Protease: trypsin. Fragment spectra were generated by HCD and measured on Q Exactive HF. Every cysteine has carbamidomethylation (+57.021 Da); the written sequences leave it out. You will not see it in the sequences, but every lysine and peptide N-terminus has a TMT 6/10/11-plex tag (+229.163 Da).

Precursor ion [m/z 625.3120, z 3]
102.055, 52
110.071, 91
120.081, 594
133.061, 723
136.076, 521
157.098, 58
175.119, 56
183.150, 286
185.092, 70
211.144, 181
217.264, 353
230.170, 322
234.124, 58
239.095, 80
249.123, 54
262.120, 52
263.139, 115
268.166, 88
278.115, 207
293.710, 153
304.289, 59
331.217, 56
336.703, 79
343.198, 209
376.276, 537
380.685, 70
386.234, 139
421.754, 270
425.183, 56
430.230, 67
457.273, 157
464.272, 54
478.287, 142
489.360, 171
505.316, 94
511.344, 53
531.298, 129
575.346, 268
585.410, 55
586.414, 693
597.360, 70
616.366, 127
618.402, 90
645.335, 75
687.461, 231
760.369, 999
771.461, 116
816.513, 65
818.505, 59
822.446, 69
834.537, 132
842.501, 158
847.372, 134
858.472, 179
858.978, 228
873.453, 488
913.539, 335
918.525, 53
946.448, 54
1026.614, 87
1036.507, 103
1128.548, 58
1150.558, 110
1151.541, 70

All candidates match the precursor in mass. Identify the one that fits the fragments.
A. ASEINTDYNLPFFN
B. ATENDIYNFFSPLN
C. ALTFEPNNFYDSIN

Candidate B, ATENDIYNFFSPLN.

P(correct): 98%
Fragment matches: b5 at 760.369, y1 at 133.061, F immonium at 120.081, Y immonium at 136.076, b6 at 873.453, intact tag at 230.170, y3 at 343.198, b3 at 531.298, b8 at 1150.558, b7 at 1036.507, b4 at 645.335, y4 at 430.230, int YNF at 425.183, E immonium at 102.055